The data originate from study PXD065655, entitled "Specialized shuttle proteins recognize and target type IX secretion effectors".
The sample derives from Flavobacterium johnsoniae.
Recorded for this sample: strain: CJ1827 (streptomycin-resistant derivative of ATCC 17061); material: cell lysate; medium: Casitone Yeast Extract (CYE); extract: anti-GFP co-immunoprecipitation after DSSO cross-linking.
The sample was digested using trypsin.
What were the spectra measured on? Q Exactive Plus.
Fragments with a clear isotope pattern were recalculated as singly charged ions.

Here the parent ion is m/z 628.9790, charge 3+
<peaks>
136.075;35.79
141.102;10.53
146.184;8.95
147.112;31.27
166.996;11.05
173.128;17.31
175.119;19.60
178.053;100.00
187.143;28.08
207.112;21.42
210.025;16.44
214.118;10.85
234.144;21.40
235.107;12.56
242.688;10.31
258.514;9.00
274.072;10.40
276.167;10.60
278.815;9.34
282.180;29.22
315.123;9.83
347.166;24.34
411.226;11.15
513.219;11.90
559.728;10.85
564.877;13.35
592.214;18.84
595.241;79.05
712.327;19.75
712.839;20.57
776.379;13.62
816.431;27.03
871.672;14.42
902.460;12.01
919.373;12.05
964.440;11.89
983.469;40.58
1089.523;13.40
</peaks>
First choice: FSVKPVEN[Deamidated]EKDTFESK (90%)
Modified residues: deamidation on N8
Chemical formula: C84H129N19O30
Precursor error: -0.1 ppm
Share of listed intensity explained: 22%
Cleavages seen: 6 of 15
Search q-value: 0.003
Protein's organism: Flavobacterium johnsoniae
Order taken from the database: F1-S2, P5-N8, E9-E14
Fragment matches: y1 (147.112), a2 (207.112), y2 (234.144), b2 (235.107), y12^2+ (712.327), y13^2+ (776.379), b8 (902.460), y8 (983.469)